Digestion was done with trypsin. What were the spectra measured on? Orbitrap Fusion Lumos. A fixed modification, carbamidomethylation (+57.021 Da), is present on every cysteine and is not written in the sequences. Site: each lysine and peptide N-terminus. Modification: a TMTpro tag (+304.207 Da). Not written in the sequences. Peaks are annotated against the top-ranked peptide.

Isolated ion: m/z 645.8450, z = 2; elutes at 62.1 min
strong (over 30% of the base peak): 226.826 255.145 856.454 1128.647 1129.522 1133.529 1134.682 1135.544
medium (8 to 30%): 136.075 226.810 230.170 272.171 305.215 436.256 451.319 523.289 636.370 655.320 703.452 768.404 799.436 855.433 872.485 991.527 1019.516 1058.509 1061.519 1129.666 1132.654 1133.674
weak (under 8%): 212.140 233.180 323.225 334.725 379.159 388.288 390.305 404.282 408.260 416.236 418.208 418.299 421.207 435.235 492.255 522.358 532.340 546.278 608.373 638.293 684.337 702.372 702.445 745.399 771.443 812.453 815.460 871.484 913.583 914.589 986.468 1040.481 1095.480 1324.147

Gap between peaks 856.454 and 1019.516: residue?
The spacing comes out at 163.062. That corresponds to tyrosine (Y), residue mass 163.063.

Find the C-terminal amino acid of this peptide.
That is arginine (R).

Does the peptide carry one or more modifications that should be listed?
The answer is no.

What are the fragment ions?
136.08 -> imm Y, 255.15 -> y2-NH3+, 272.17 -> y2+, 305.22 -> whole tag, 408.26 -> a1+, 418.21 -> y3-NH3+, 421.21 -> int(SLYG), 435.24 -> y3+, 436.26 -> b1+, 492.26 -> y4+, 523.29 -> b2+, 608.37 -> a3+, 636.37 -> b3+, 638.29 -> y5-NH3+, 655.32 -> y5+, 768.40 -> y6+, 771.44 -> a4+, 799.44 -> b4+, 855.43 -> y7+, 856.45 -> b5+, 991.53 -> a6+, 1019.52 -> b6+

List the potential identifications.
MSLYGYPR - 99%

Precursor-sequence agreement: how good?
The error is -0.6 ppm relative to the theoretical m/z of 645.8454.

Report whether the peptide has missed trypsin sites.
None present.